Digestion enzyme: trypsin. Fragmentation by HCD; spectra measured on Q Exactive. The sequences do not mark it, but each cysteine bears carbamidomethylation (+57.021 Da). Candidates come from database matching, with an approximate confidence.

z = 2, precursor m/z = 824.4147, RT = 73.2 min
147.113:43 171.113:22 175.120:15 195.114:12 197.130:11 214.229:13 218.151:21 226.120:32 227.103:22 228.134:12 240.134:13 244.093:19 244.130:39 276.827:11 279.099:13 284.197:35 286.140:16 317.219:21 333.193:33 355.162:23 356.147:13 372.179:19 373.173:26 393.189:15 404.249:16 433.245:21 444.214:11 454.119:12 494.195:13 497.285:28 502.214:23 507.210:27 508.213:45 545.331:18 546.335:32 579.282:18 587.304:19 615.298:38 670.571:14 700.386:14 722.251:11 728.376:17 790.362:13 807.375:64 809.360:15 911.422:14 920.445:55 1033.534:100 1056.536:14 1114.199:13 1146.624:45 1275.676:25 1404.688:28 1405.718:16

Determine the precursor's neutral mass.
Computed: 1646.815 Da. Method: (m/z − 1.00728) × 2.

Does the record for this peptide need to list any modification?
No, there is none to report.

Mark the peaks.
y1 147.11 | y4 404.25 | y7 807.38 | y8 920.45 | y9 1033.53 | y10 1146.62 | y11 1275.68 | y12 1404.69 | b2 244.13 | b3 373.17 | b4 502.21 | b5 615.30 | b6 728.38 | b2-H2O 226.12 | b2-NH3 227.10 | b3-H2O 355.16 | b3-NH3 356.15 | a5 587.30 | a6 700.39 | int. DQ 244.09 | int. EEI 372.18

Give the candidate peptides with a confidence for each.
DKEEILICDQASVK
Confidence in the match: very high, 99%

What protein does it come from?
Ubiquilin-4 (Ubqln4, D4A3P1), residues 22 to 35.

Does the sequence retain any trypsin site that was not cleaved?
Yes: after K2 (1 in all).

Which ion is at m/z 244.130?
The peak at m/z 244.130 is b2: the first 2 residues (DK), charge 1+.